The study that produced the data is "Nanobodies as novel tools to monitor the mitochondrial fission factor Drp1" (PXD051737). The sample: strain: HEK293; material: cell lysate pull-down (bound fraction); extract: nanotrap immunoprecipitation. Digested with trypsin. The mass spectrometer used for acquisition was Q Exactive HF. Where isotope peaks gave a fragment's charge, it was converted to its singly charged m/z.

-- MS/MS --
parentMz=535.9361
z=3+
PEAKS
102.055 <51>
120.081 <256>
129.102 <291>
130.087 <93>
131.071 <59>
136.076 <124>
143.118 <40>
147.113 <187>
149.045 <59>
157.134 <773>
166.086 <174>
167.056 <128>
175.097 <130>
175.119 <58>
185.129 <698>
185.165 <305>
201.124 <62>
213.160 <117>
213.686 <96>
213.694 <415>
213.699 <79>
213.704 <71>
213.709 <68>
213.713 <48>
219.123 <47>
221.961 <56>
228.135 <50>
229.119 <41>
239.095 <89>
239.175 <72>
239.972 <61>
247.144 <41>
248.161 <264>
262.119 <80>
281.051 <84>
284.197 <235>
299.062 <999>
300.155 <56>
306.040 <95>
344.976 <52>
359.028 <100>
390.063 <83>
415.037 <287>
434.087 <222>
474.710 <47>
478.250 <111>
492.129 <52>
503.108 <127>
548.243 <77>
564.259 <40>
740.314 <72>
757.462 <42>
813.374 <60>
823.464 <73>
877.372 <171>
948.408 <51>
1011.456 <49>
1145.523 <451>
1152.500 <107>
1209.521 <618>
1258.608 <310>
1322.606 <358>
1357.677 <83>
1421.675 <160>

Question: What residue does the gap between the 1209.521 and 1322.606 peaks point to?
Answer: A difference of 113.085 is observed; it matches leucine or isoleucine (L/I), residue mass 113.084.

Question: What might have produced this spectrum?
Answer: ALVLGGFAHM(ox)DTETK
Estimated confidence: 0.99

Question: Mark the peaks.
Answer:
a2: 157.134
b2: 185.129
y11: 1209.521
y11-CH4SO: 1145.523
y12: 1322.606
y12-CH4SO: 1258.608
internal LV-CO: 185.165
y1-H2O: 129.102
y2: 248.161
imm. F: 120.081
b3: 284.197
y1: 147.113
y7: 877.372
y13: 1421.675
internal LV: 213.160
y4: 478.250
y10: 1152.500
y1-NH3: 130.087
y13-CH4SO: 1357.677
internal GGF: 262.119
y9++: 548.243
y6: 740.314
y7-CH4SO: 813.374
imm. E: 102.055
y8: 948.408
internal LGG: 228.135
y8++: 474.710

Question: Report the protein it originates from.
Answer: Exportin-4 (XPO4, Q9C0E2), residues 754 to 768.

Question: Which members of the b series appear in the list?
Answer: b2 and b3.

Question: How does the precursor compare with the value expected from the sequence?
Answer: Error in ppm: -0.2 (calculated m/z 535.9362).

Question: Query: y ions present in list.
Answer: y1, y2, y4, y6, y7, y8, y9, y10, y11, y12 and y13.